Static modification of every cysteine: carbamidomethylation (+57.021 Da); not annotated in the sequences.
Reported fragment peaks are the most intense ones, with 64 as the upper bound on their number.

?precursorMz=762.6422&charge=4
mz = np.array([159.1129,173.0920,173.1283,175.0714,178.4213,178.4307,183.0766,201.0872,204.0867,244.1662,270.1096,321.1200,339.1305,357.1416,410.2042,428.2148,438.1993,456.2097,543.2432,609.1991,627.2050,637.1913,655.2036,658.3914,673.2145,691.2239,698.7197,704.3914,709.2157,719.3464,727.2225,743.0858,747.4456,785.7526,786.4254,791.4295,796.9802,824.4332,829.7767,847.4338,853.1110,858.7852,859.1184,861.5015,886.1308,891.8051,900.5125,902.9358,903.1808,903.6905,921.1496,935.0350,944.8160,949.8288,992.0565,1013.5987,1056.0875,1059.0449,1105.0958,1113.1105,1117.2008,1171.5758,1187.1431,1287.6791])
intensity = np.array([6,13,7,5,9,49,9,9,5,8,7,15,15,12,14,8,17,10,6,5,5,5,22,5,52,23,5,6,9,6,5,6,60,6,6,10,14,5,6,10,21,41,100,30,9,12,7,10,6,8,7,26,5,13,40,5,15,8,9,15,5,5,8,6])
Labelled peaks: y2 = 244.1662; y6 = 658.3914; y8 = 900.5125; y9 = 1013.5987; y13(2+) = 747.4456; y14(2+) = 796.9802; y15(2+) = 861.5015; y16(2+) = 935.0350; y17(2+) = 992.0565; y18(2+) = 1056.0875; y18(3+) = 704.3914; y19(2+) = 1113.1105; y20(3+) = 791.4295; y21(3+) = 829.7767; y22(2+) = 1287.6791; y22(3+) = 858.7852; y23(3+) = 891.8051; y25(3+) = 949.8288; b2 = 201.0872; b2-H2O = 183.0766; b3-H2O = 270.1096; b4-H2O = 357.1416; b5-H2O = 456.2097; b6-H2O = 543.2432; a2 = 173.0920; int. SS = 175.0714; int. EIAN = 428.2148; y22(3+) isotope = 859.1184
Best hit: EASSVSDFNQNFEVPNRIIEIANKTPK
Est. probability: 99%
PTMs: none
Precursor mass error: +1.2 ppm
Matched intensity: 55%
Bond coverage: 16 of 26
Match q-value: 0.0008
Protein match: Myeloid cell nuclear differentiation antigen (MNDA, P41218)
Organism: Homo sapiens
Neutral mass: 3046.540 Da

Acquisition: Sample origin: Homo sapiens. Recorded for this sample: material: synovial fluid, immunoprecipitated; clinical group: rheumatoid arthritis. Proteolytic enzyme: trypsin. Fragmentation was carried out by HCD, with Orbitrap Fusion Lumos as the instrument.